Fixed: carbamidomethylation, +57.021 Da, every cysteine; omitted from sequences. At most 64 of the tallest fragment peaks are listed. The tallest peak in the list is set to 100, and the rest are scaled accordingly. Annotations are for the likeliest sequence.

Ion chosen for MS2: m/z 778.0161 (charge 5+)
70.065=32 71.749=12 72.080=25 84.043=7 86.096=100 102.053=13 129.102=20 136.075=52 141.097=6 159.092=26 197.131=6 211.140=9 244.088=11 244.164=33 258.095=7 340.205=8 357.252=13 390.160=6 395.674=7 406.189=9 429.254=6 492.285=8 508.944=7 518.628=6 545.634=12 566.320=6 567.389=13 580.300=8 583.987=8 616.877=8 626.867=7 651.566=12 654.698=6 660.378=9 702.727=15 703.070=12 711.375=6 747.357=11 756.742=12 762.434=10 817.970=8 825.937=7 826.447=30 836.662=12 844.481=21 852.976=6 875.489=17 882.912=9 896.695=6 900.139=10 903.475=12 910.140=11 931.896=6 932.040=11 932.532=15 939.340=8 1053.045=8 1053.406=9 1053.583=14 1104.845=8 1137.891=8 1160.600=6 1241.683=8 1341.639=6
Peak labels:
244.164	y2
357.252	y3
567.389	y5
844.481	y7
580.300	y9(2+)
197.131	b2
825.937	b15(2+)
875.489	b16(2+)
583.987	b16(3+)
932.040	b17(2+)
756.742	b20(3+)
129.102	y1-H2O
70.065	imm. P
72.080	imm. V
84.043	imm. E-H2O
86.096	imm. L/I
102.053	imm. E
136.075	imm. Y
159.092	imm. W
Leading candidate: VPVLVHHDKPLAESQVILEYIDETWENYPILPK isolated at M+1
ID confidence: 0.50
Alternatives: VPVLVHHDKPLAESQ[Deamidated]VILEYIDETWENYPILPK 0.30; another sequence or form 0.20
Either deamidation, or the instrument picked a heavier isotope.
Precursor neutral mass: 3885.044 Da (M+1 peak)

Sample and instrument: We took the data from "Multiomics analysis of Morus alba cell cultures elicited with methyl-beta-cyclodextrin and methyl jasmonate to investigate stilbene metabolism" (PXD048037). Species: Morus alba. The sample: material: suspension culture cells; extract: total protein, phenol extraction, tryptic digest. Peptides were produced with trypsin as the protease. Run on 6550 iFunnel Q-TOF LC/MS, fragmented with CID.